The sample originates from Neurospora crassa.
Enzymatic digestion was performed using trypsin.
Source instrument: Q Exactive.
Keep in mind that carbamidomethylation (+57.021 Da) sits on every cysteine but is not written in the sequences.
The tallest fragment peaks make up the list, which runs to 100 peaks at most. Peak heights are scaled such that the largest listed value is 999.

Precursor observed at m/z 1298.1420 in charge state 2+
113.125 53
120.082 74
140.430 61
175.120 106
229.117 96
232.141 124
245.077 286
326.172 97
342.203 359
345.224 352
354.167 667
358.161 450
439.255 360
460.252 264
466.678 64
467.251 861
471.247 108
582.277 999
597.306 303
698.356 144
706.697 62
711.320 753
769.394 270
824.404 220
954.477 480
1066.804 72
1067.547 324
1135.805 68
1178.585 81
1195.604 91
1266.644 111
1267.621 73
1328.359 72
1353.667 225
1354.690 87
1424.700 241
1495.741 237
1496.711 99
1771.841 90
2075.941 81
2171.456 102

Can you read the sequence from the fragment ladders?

Precursor record: m/z 1298.1420 | charge 2+ | neutral mass 2594.269 Da.

y series | from C-terminus | start H2O + H+ (19.018):
y1 175.120: +156.102 = R
y2 232.141: +57.021 = G
y3 345.224: +113.083 = L/I
y4 460.252: +115.028 = D
y5 597.306: +137.054 = H
y6 698.356: +101.050 = T
y7 769.394: +71.038 = A
y9 954.477: +185.083 = tentatively A + N, or G + Q, order unknown
y10 1067.547: +113.070 = L/I
y11 1195.604: +128.057 = Q
y12 1266.644: +71.040 = A
y13 1353.667: +87.023 = S
y14 1424.700: +71.033 = A
y15 1495.741: +71.041 = A
y17 1771.841: +276.100 = tentatively E + F, order unknown
Delta (MH+ - last y): 823.44 = a gap that this step does not resolve

b ladder (N-terminus first), start = proton (1.007):
b ion 354.167: +353.160 = a gap that this step does not resolve
b ion 467.251: +113.084 = L/I
b ion 582.277: +115.026 = D
b ion 711.320: +129.043 = E
b ion 824.404: +113.084 = L/I

So far the sequence reads <353.160>LDEL<276.100>AASAQL<185.083>ATHDLGR, with masses in place of the unread parts. Any L could be I.

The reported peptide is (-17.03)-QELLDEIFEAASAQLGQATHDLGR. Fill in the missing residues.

The gap of 353.160 is (-17.03)-QEL, calculated 353.159.
The gap of 276.100 is FE, calculated 276.111.
The gap of 185.083 is GQ, calculated 185.080.
Total: 2594.261 Da calculated, 2594.269 Da from the precursor.

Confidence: 0.99
Matched peaks: F immonium = 120.082, y1 = 175.120, internal LD = 229.117, y2 = 232.141, internal DE = 245.077, a3 = 326.172, internal LLD = 342.203, y3 = 345.224, b3 = 354.167, internal LDE = 358.161, a4 = 439.255, y4 = 460.252, b4 = 467.251, internal ELLD = 471.247, b5 = 582.277, y5 = 597.306, y6 = 698.356, b6 = 711.320, y7 = 769.394, b7 = 824.404, y9 = 954.477, y10 = 1067.547, y11-NH3 = 1178.585, y11 = 1195.604, y12 = 1266.644, y13 = 1353.667, y14 = 1424.700, y15 = 1495.741, y17 = 1771.841